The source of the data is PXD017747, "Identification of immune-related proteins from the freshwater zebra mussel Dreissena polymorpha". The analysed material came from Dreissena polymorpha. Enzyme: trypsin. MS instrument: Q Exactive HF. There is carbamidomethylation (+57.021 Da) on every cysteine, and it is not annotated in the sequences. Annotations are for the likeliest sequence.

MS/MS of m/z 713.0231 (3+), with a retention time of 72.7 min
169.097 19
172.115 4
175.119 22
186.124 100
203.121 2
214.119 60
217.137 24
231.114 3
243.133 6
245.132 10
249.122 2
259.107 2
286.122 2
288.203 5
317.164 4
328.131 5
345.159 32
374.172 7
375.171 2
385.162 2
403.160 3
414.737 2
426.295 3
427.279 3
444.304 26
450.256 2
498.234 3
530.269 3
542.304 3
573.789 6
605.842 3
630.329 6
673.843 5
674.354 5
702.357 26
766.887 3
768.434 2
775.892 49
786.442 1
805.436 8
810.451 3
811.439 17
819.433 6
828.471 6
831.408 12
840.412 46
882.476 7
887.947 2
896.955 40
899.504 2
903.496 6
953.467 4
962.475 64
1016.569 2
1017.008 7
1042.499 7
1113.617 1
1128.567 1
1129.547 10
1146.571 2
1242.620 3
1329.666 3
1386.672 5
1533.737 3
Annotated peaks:
mz,ion
169.097,int AP
175.119,y1
186.124,a2
203.121,int VM-CO
214.119,b2
217.137,int MI-CO
231.114,int VM
243.133,int IE
245.132,int MI
317.164,a3
328.131,b3-NH3
345.159,b3
374.172,int MIE
414.737,y7^2+
426.295,y3-H2O
427.279,y3-NH3
444.304,y3
450.256,y8^2+
530.269,y9^2+
542.304,y4-NH3
573.789,y10^2+
630.329,y11^2+
673.843,y12^2+
702.357,y13^2+
766.887,y14-H2O^2+
775.892,y14^2+
810.451,y7-H2O
811.439,y7-NH3
828.471,y7
831.408,y15-H2O^2+
840.412,y15^2+
882.476,y8-NH3
887.947,y16-H2O^2+
896.955,y16^2+
899.504,y8
953.467,y17-H2O^2+
962.475,y17^2+
1128.567,y10-H2O
1129.547,y10-NH3
1146.571,y10
1242.620,y11-NH3
1329.666,y12-NH3
1386.672,y13-NH3
1533.737,y14-NH3
Hits:
  NVMIEFGSLSCAPTADLRR 0.99
PTMs: only the fixed ones; Elemental formula: C90H149N27O29S2; Mass error: +0.9 ppm; Intensity explained: 90%; Cleavages seen: 13 of 18; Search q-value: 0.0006; Species: Dreissena polymorpha; Peptide ends: one end was not made by the enzyme; Order taken from the database: N1-V2, P13-D16, L17-R18